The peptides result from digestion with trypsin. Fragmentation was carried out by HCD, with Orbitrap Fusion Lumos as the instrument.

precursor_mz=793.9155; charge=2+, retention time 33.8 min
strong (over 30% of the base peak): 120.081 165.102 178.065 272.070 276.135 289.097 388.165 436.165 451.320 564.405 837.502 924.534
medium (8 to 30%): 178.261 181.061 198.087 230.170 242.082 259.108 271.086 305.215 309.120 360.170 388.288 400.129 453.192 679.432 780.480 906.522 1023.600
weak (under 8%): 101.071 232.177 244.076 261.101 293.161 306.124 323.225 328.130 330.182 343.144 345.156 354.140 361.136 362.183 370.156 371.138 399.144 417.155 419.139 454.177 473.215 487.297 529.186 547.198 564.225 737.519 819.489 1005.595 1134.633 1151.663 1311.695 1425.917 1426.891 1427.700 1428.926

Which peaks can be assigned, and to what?
- 101.071: imm Q
- 120.081: imm F
- 259.108: b2-NH3
- 261.101: QC(cam)-CO internal
- 276.135: b2
- 289.097: QC(cam) internal
- 305.215: tag ion
- 361.136: SGTD internal
- 388.165: C(cam)QV internal
- 417.155: QC(cam)Q internal
- 419.139: b3-NH3
- 436.165: b3
- 451.320: y1
- 547.198: b4-NH3
- 564.225: b4
- 564.405: y2
- 679.432: y3
- 780.480: y4
- 819.489: y5-H2O
- 837.502: y5
- 906.522: y6-H2O
- 924.534: y6
- 1005.595: y7-H2O
- 1023.600: y7
- 1134.633: y8-NH3
- 1151.663: y8
- 1311.695: y9

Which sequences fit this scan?
FQC(cam)QVSGTDLK(tmtpro) [high]